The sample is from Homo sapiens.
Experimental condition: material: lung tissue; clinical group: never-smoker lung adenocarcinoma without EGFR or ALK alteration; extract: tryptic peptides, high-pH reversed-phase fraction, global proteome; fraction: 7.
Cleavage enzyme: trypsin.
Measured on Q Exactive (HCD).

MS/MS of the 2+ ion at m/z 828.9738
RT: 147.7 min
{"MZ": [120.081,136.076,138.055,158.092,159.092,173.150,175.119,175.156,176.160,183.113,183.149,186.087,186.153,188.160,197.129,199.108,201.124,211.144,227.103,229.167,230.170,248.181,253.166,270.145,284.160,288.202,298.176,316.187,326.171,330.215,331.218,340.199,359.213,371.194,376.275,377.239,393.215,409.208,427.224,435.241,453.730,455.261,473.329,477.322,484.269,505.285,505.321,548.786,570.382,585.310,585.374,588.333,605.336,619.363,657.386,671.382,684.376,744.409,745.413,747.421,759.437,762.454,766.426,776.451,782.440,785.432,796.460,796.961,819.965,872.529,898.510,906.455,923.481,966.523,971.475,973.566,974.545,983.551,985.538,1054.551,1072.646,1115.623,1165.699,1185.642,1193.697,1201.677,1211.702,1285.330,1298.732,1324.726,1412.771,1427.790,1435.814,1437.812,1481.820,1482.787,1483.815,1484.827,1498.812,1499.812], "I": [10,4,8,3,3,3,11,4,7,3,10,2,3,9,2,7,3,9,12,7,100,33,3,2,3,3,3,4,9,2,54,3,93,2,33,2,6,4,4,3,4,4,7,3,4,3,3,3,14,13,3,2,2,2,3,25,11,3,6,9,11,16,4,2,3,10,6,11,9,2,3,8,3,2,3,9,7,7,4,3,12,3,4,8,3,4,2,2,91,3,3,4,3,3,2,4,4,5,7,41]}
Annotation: 316.187 = y3 | 585.374 = y5 | 759.437 = y7 | 872.529 = y8 | 973.566 = y9 | 1072.646 = y10 | 1201.677 = y11 | 1298.732 = y12 | 359.213 = b1 | 585.310 = b3 | 684.376 = b4 | 785.432 = b5 | 898.510 = b6 | 985.538 = b7 | 671.382 = b10++ | 776.451 = b12++ | 201.124 = y2-H2O | 298.176 = y3-H2O | 455.261 = y4-NH3 | 1054.551 = b8-H2O | 1324.726 = b10-NH3 | 331.218 = a1 | 819.965 = parent-H2O++ | 183.149 = int. PI-CO | 199.108 = int. PE-CO | 211.144 = int. PI | 227.103 = int. PE | 326.171 = int. PEV | 230.170 = tag ion
Best match: (tmt)-EPEVTISSIRPIS
Est. probability: 0.99
Runners-up: none
Modifications: a TMT 6/10/11-plex tag on the N-terminus; Molecular formula: C70[13C]4H126N17[15N]O24; Calculated monoisotopic mass: 1655.9297 Da; Precursor error: +2.0 ppm; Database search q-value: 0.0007; Protein match: ADP-ribosylation factor GTPase-activating protein 2 (ARFGAP2, Q8N6H7); Observed mass: 1655.933 Da